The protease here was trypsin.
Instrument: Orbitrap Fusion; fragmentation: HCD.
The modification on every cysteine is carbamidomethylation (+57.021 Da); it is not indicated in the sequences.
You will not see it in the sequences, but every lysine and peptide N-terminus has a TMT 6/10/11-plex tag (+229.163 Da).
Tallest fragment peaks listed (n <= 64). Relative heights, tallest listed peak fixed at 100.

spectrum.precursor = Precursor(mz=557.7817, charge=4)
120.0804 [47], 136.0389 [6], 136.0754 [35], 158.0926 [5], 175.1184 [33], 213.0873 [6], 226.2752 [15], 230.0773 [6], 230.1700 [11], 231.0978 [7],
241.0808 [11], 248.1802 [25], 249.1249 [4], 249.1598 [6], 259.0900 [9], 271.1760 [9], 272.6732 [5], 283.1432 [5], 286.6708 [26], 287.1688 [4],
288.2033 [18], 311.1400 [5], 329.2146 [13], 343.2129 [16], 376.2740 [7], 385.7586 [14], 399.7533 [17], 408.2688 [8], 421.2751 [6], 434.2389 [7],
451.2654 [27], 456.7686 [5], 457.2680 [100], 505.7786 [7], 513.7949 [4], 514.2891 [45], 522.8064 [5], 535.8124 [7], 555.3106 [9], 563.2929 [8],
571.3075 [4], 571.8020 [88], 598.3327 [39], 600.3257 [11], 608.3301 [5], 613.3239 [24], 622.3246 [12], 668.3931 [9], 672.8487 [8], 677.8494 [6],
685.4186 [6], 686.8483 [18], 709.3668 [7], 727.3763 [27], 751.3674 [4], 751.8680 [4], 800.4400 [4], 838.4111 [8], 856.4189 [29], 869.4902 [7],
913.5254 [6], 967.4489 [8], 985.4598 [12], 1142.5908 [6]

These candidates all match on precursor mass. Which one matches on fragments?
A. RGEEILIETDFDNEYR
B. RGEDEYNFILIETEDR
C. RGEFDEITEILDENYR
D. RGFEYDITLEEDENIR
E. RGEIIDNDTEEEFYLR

E, which is RGEIIDNDTEEEFYLR.

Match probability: 99%
Fragment assignments: Imm-F at 120.0804, Imm-Y at 136.0754, y1-17 at 158.0926, y1 at 175.1184, internal TE-18 at 213.0873, internal DN at 230.0773, intact tag at 230.1700, internal TE at 231.0978, internal EE-18 at 241.0808, internal EE at 259.0900, y2-17 at 271.1760, internal FY-28 at 283.1432, b3^2 at 286.6708, y2 at 288.2033, internal FY at 311.1400, b4^2 at 343.2129, b5^2 at 399.7533, y3-17 at 434.2389, y3 at 451.2654, b6^2 at 457.2680, b7-17^2 at 505.7786, b7^2 at 514.2891, b3-17 at 555.3106, b8-17^2 at 563.2929, b8^2 at 571.8020, y4 at 598.3327, b9-18^2 at 613.3239, b9^2 at 622.3246, b4-17 at 668.3931, b4 at 685.4186, b10^2 at 686.8483, y5-18 at 709.3668, y5 at 727.3763, b11^2 at 751.3674, b11^2+i at 751.8680, y6-18 at 838.4111, y6 at 856.4189, b6 at 913.5254, y7-18 at 967.4489, y7 at 985.4598, b8 at 1142.5908